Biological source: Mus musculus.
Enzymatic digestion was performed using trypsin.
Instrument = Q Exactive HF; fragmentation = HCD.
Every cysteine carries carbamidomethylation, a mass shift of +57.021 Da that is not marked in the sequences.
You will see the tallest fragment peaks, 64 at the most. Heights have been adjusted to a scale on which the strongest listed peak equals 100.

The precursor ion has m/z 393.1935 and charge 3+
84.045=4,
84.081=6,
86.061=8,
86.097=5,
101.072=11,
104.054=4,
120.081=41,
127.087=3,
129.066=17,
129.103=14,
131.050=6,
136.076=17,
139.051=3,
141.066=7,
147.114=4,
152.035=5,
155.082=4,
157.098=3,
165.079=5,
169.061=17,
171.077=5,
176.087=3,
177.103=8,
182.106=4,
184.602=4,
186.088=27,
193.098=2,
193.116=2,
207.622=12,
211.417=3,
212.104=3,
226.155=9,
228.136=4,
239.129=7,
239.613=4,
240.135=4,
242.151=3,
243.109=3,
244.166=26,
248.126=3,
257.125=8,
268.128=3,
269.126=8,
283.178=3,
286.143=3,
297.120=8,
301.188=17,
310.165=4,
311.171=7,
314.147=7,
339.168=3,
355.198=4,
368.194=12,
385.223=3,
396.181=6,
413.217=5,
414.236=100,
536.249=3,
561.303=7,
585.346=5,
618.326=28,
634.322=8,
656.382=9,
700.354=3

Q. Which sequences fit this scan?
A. GQAGVM(ox)GFP(ox)GPK (strong)

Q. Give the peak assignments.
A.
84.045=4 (imm. Q-NH3),
84.081=6 (imm. K-NH3),
86.061=8 (?),
86.097=5 (?),
101.072=11 (imm. Q),
104.054=4 (imm. M),
120.081=41 (imm. F),
127.087=3 (int GP-CO),
129.066=17 (int AG),
129.103=14 (y1-H2O),
131.050=6 (?),
136.076=17 (?),
139.051=3 (?),
141.066=7 (?),
147.114=4 (y1),
152.035=5 (?),
155.082=4 (int GP),
157.098=3 (int GV),
165.079=5 (?),
169.061=17 (b2-NH3),
171.077=5 (int P(ox)G),
176.087=3 (?),
177.103=8 (?),
182.106=4 (?),
184.602=4 (?),
186.088=27 (b2),
193.098=2 (?),
193.116=2 (?),
207.622=12 (y4++),
211.417=3 (?),
212.104=3 (?),
226.155=9 (y2-H2O),
228.136=4 (int AGV),
239.129=7 (?),
239.613=4 (?),
240.135=4 (?),
242.151=3 (?),
243.109=3 (?),
244.166=26 (y2),
248.126=3 (?),
257.125=8 (b3),
268.128=3 (int P(ox)GP),
269.126=8 (?),
283.178=3 (y3-H2O),
286.143=3 (?),
297.120=8 (b4-NH3),
301.188=17 (y3),
310.165=4 (?),
311.171=7 (?),
314.147=7 (b4),
339.168=3 (?),
355.198=4 (?),
368.194=12 (?),
385.223=3 (a5),
396.181=6 (?),
413.217=5 (b5),
414.236=100 (y4),
536.249=3 (?),
561.303=7 (y5),
585.346=5 (?),
618.326=28 (y6),
634.322=8 (?),
656.382=9 (?),
700.354=3 (?)

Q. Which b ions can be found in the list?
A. b2, b3, b4 and b5.

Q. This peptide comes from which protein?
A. Collagen alpha-1(I) chain (Col1a1, P11087), residues 564 to 575.

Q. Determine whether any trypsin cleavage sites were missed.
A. It has none.

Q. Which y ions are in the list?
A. y1, y2, y3, y4, y5 and y6.